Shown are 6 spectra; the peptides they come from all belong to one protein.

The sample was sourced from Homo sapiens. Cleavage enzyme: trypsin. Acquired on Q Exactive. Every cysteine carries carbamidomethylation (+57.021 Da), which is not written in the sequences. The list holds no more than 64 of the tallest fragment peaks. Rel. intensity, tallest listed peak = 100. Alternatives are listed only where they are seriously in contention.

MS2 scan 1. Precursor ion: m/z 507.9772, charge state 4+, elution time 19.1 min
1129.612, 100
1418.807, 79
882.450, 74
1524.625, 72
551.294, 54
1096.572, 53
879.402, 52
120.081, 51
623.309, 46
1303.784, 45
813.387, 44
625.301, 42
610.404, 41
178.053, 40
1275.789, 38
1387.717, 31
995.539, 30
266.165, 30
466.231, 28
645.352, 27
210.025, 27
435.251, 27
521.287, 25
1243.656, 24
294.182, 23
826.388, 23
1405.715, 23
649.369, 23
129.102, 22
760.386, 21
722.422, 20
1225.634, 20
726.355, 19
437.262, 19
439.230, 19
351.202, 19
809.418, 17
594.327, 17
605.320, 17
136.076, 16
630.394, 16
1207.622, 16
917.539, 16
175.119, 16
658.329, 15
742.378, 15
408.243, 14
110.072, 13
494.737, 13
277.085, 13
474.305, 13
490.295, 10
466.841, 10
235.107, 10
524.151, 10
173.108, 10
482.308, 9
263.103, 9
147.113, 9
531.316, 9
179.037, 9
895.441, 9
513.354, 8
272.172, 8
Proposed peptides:
1) M[+15.9949]ESCFDFTLCKKN[+0.9840]GFK (confident, 99%)
Fragment assignments: 120.081 (imm F) | 129.102 (y1-H2O) | 147.113 (y1) | 277.085 (b2) | 294.182 (y2) | 351.202 (y3) | 466.231 (y4) | 524.151 (b4) | 594.327 (y5) | 722.422 (y6) | 882.450 (y7) | 995.539 (y8) | 1096.572 (y9) | 1225.634 (y10-H2O) | 1243.656 (y10)

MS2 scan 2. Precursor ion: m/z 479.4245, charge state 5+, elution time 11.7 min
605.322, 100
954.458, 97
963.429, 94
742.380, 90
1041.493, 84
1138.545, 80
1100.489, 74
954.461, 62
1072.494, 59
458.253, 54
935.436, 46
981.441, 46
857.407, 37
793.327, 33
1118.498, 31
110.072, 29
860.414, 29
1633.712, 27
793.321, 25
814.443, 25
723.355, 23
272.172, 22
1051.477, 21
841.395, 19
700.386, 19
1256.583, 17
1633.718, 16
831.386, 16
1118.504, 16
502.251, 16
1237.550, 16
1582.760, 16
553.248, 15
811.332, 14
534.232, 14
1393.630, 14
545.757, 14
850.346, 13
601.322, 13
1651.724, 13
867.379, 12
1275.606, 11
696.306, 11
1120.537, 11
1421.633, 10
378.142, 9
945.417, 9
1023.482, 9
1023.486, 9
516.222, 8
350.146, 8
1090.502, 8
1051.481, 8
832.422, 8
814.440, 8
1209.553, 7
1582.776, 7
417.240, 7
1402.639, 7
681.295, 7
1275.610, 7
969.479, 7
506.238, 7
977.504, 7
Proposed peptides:
1) EEHSGRN[+0.9840]GLHHPSPDHFWPR (probable, 95%)
Fragment assignments: 110.072 (imm H) | 272.172 (y2) | 350.146 (int(PDH)) | 378.142 (b3-H2O) | 458.253 (y3) | 534.232 (int(PSPDH)) | 605.322 (y4) | 696.306 (b6) | 742.380 (y5) | 793.321 (b7-H2O) | 811.332 (b7) | 850.346 (b8-H2O) | 857.407 (y6) | 954.458 (y7) | 963.429 (b9-H2O) | 981.441 (b9) | 1023.482 (y8-H2O) | 1041.493 (y8) | 1090.502 (a10) | 1100.489 (b10-H2O) | 1118.498 (b10) | 1120.537 (y9-H2O) | 1138.545 (y9) | 1237.550 (b11-H2O) | 1275.606 (y10) | 1421.633 (b13-H2O) | 1582.760 (y13) | 1633.712 (b15-H2O) | 1651.724 (b15)

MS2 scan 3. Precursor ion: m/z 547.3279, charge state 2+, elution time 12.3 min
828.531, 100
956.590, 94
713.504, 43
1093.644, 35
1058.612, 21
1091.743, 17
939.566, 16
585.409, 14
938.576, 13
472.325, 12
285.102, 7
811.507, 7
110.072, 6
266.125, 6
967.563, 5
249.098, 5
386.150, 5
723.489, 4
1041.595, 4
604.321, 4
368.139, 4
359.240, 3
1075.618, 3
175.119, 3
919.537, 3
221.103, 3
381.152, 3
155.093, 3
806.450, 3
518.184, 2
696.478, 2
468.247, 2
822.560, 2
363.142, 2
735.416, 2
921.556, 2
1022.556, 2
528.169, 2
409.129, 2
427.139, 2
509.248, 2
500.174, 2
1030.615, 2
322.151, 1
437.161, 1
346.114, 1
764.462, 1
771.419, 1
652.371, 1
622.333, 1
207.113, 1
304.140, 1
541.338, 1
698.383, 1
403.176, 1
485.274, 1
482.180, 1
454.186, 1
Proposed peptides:
1) HQDKILALR (confident, 99%)
Fragment assignments: 110.072 (imm H) | 175.119 (y1) | 249.098 (b2-NH3) | 266.125 (b2) | 359.240 (y3) | 363.142 (b3-H2O) | 381.152 (b3) | 472.325 (y4) | 485.274 (int(QDKI)) | 509.248 (b4) | 585.409 (y5) | 604.321 (b5-H2O) | 622.333 (b5) | 696.478 (y6-NH3) | 713.504 (y6) | 735.416 (b6) | 806.450 (b7) | 811.507 (y7-NH3) | 828.531 (y7) | 919.537 (b8) | 938.576 (y8-H2O) | 939.566 (y8-NH3) | 956.590 (y8) | 1093.644 (parent)

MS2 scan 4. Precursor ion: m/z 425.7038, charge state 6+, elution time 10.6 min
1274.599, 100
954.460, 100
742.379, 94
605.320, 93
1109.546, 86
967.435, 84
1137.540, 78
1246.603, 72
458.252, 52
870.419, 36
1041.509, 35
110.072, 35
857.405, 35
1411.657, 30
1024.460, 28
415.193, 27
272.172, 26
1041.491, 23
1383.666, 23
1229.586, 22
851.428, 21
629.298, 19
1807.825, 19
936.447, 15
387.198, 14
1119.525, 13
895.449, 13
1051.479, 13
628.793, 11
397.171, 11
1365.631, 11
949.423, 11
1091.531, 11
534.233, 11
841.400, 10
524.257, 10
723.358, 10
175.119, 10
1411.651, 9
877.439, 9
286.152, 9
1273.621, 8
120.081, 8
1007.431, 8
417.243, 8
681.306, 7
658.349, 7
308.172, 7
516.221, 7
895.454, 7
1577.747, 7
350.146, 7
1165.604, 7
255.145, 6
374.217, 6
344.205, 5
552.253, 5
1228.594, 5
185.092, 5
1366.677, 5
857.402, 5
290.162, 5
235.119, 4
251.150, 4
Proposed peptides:
1) REEHSGRN[+0.9840]GLHHPSPDHFWPR (probable, 95%)
Fragment assignments: 110.072 (imm H) | 120.081 (imm F) | 175.119 (y1) | 185.092 (int(PS)) | 235.119 (int(HP)) | 251.150 (int(LH)) | 255.145 (y2-NH3) | 272.172 (y2) | 286.152 (b2) | 308.172 (int(GLH)) | 350.146 (int(PDH)) | 387.198 (a3) | 397.171 (int(PSPD)) | 415.193 (b3) | 458.252 (y3) | 524.257 (a4) | 534.233 (int(PSPDH)) | 552.253 (b4) | 605.320 (y4) | 628.793 (b11-H2O++) | 742.379 (y5) | 857.405 (y6) | 936.447 (y7-H2O) | 949.423 (b8-H2O) | 954.460 (y7) | 967.435 (b8) | 1007.431 (b9-NH3) | 1024.460 (b9) | 1041.491 (y8) | 1109.546 (a10) | 1119.525 (b10-H2O) | 1137.540 (b10) | 1246.603 (a11) | 1274.599 (b11) | 1383.666 (a12) | 1411.657 (b12) | 1577.747 (b14-H2O) | 1807.825 (b16)

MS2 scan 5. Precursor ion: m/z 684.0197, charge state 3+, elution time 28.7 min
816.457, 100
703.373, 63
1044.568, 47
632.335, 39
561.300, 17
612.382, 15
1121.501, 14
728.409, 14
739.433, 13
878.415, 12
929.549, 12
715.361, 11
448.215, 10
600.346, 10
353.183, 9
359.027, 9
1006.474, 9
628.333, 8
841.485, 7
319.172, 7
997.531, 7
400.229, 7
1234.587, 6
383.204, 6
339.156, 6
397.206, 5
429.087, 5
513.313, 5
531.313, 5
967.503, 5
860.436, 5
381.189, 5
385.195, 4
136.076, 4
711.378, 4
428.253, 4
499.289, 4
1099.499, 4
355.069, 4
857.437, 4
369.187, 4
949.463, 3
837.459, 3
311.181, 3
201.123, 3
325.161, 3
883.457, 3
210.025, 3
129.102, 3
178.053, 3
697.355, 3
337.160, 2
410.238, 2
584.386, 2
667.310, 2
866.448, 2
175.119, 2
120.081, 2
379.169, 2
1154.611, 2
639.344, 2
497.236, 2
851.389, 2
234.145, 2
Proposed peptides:
1) GEKIAESYQN[+0.9840]ILAAIEGSR (confident, 99%)
Fragment assignments: 136.076 (imm Y) | 175.119 (y1) | 319.172 (y3) | 410.238 (b4-H2O) | 428.253 (b4) | 448.215 (y4) | 499.289 (b5) | 561.300 (y5) | 628.333 (b6) | 632.335 (y6) | 697.355 (b7-H2O) | 703.373 (y7) | 715.361 (b7) | 816.457 (y8) | 857.437 (b16-H2O++) | 866.448 (b16++) | 878.415 (b8) | 929.549 (y9) | 1006.474 (b9) | 1044.568 (y10) | 1121.501 (b10) | 1154.611 (y11-H2O) | 1234.587 (b11)

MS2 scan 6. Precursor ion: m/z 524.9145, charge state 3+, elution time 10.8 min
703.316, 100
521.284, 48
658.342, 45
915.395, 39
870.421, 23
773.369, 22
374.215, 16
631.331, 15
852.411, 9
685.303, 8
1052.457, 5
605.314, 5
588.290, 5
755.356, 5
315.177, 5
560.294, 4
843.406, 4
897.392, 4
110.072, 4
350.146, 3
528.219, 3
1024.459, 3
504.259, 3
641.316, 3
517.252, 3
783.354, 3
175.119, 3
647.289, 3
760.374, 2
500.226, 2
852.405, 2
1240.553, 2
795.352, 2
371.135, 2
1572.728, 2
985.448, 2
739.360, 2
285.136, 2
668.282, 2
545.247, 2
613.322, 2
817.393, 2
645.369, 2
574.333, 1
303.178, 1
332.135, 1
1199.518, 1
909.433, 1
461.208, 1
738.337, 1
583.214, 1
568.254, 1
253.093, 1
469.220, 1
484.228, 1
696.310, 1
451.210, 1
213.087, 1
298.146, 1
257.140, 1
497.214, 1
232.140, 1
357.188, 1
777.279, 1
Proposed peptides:
1) ASRW[+15.9949]ADPDHFAQR (probable, 90%)
Fragment assignments: 110.072 (imm H) | 175.119 (y1) | 213.087 (int(DP)) | 253.093 (int(DH)) | 257.140 (int(HF-CO)) | 285.136 (int(HF)) | 303.178 (y2) | 315.177 (b3) | 350.146 (int(PDH)) | 357.188 (y3-NH3) | 374.215 (y3) | 484.228 (y8-H2O++) | 497.214 (int(PDHF)) | 500.226 (b4-NH3) | 504.259 (y4-NH3) | 517.252 (b4) | 521.284 (y4) | 545.247 (int(RW[+15.9949]AD)) | 560.294 (a5) | 568.254 (int(PDHFA)) | 588.290 (b5) | 641.316 (y5-NH3) | 658.342 (y5) | 685.303 (b6-H2O) | 696.310 (int(PDHFAQ)) | 703.316 (b6) | 755.356 (y6-H2O) | 773.369 (y6) | 852.411 (y7-H2O) | 870.421 (y7) | 897.392 (b8-H2O) | 915.395 (b8) | 985.448 (y8) | 1024.459 (a9) | 1052.457 (b9) | 1199.518 (b10) | 1240.553 (y10-H2O) | 1572.728 (parent)

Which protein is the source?
Exostosin-1 (EXT1, Q16394).

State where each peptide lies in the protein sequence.
REEHSGRNGLHHPSPDHFWPR (37-57), EEHSGRNGLHHPSPDHFWPR (38-57), MESCFDFTLCKKNGFK (100-115), GEKIAESYQNILAAIEGSR (124-142), HQDKILALR (397-405), ASRWADPDHFAQR (689-701).

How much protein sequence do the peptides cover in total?
The peptides cover 78 of the 746 residues, i.e. 10%.